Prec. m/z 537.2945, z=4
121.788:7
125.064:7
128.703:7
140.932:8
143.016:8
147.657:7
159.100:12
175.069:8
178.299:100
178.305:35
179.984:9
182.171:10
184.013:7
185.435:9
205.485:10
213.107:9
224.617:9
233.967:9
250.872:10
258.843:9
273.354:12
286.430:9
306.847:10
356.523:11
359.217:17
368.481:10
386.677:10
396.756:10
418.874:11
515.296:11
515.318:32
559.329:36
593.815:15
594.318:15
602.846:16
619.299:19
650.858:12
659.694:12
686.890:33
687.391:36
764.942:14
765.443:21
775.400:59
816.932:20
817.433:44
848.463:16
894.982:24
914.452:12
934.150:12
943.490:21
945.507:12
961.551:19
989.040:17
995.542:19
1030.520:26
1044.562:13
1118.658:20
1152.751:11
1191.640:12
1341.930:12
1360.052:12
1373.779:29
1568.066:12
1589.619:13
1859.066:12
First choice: GPYHFRAPSRIFWRTVR (0.99)
Modified residues: none
Mass error: -0.4 ppm
Backbone bonds with an ion: 10 of 16
Order not shown by the fragments: G1-F5, A7-P8, F12-W13
Matched peaks: [(159.100, "z1"), (359.217, "z3"), (515.318, "z4"), (848.463, "z6"), (961.551, "z7"), (559.329, "z8++"), (602.846, "z9++"), (686.890, "z11++"), (764.942, "z12++"), (619.299, "c5"), (775.400, "c6"), (943.490, "c8"), (1030.520, "c9"), (593.815, "c10++"), (816.932, "c13++"), (894.982, "c14++"), (945.507, "c15++"), (1118.658, "z8+H"), (1373.779, "z11+H"), (594.318, "c10++ isotope"), (687.391, "z11++ isotope"), (765.443, "z12++ isotope")]

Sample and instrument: Taxon: Homo sapiens. Sample conditions: strain: U2OS; material: cells; genotype: HPF1 knockout; treatment: hydrogen peroxide; dose: 2 mM; time: 10 min; extract: nuclear soluble fraction, mono-ADP-ribose peptide enrichment. The digesting enzyme was trypsin. Mass spectrometer: Orbitrap Fusion Lumos. Fragmentation method: ETD.